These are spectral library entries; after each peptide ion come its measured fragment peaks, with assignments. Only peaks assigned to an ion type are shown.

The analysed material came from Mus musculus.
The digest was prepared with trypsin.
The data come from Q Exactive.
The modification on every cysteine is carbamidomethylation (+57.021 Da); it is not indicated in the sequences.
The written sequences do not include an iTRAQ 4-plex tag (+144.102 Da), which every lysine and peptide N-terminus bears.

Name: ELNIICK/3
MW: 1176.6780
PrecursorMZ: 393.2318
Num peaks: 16
133.043 4 immonium C(cam)
145.108 23 tag ion
246.157 12 a1
274.152 29 b1
291.215 60 y1
359.241 4 a2
387.236 24 b2
433.236 4 y2-H2O
434.218 7 y2-NH3
451.245 77 y2
473.284 19 a3
484.252 4 b3-NH3
501.279 100 b3
564.330 7 y3
586.370 8 a4
614.363 12 b4
Assignment confidence: 99%

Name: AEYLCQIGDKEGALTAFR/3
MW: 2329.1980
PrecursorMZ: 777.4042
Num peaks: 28
120.081 33 immonium F
133.043 23 immonium C(cam)
136.076 39 immonium Y
145.109 62 tag ion
158.092 14 y1-NH3
175.119 59 y1
188.151 26 a1
216.146 31 b1
289.096 23 internal-CQ
305.161 16 y2-NH3
317.194 17 a2
345.189 55 b2
393.224 13 y3
480.258 39 a3
494.272 13 y4
508.252 100 b3
568.831 76 y9²⁺
593.343 13 a4
621.337 53 b4
654.856 20 y11²⁺
711.396 15 y12²⁺
735.415 49 y7
781.370 13 b5
855.442 23 y14²⁺
864.458 25 y8
909.426 17 b6
1136.657 31 y9
1308.704 39 y11
Assignment confidence: 99%

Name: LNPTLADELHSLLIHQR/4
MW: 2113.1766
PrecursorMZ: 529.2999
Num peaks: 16
110.071 27 immonium H
145.109 17 tag ion
175.119 21 y1
258.193 15 b1
303.177 13 y2
372.236 100 b2
440.236 28 y3
502.293 17 y8²⁺
552.326 24 b4-H2O
553.322 24 y4
570.337 19 b4
666.405 20 y5
716.388 14 y12²⁺
779.488 19 y6
866.520 53 y7
1003.580 23 y8
Assignment confidence: 99%

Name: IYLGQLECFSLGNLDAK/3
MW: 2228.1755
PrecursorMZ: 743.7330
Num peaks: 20
120.081 74 immonium F
133.043 21 immonium C(cam)
136.076 16 immonium Y
145.108 24 tag ion
243.134 12 internal-LE
258.193 15 b1
291.215 55 y1
362.252 100 y2
421.257 24 b2
477.279 40 y3
534.341 38 b3
590.364 17 y4
591.364 35 b4
691.427 16 a5
704.409 12 y5
719.421 99 b5
761.427 50 y6
832.506 33 b6
874.515 15 y7
961.546 51 b7
Assignment confidence: 99%